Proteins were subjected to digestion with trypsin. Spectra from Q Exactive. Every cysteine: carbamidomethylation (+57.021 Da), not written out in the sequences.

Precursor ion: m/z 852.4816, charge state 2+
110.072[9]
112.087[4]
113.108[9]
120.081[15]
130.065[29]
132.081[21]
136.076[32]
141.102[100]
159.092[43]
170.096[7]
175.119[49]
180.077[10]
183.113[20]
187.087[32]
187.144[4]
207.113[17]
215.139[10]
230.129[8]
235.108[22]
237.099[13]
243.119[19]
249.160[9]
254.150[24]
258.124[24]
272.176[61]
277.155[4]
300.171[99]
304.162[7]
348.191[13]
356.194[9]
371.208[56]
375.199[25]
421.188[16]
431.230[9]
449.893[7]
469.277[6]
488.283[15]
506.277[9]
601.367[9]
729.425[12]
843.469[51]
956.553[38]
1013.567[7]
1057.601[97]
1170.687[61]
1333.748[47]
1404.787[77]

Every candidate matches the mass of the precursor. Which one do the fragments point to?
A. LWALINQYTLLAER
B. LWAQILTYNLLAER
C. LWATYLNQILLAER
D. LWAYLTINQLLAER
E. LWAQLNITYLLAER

The answer is LWAYLTINQLLAER, option D.

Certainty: near certain, 99%
Fragment assignments: 300.171 [b2], 1057.601 [y9], 1404.787 [y12], 272.176 [a2], 1170.687 [y10], 371.208 [b3], 843.469 [y7], 175.119 [y1], 1333.748 [y11], 159.092 [W immonium], 956.553 [y8], 136.076 [Y immonium], 375.199 [y3], 258.124 [int WA], 235.108 [int AY], 207.113 [int AY-CO], 421.188 [int WAY], 488.283 [y4], 348.191 [int AYL], 729.425 [y6], 215.139 [int LT], 249.160 [int YL-CO], 356.194 [int INQ], 601.367 [y5], 230.129 [int WA-CO], 304.162 [y2], 469.277 [int INQL], 187.144 [int LT-CO], 277.155 [int YL], 112.087 [R-NH3 immonium]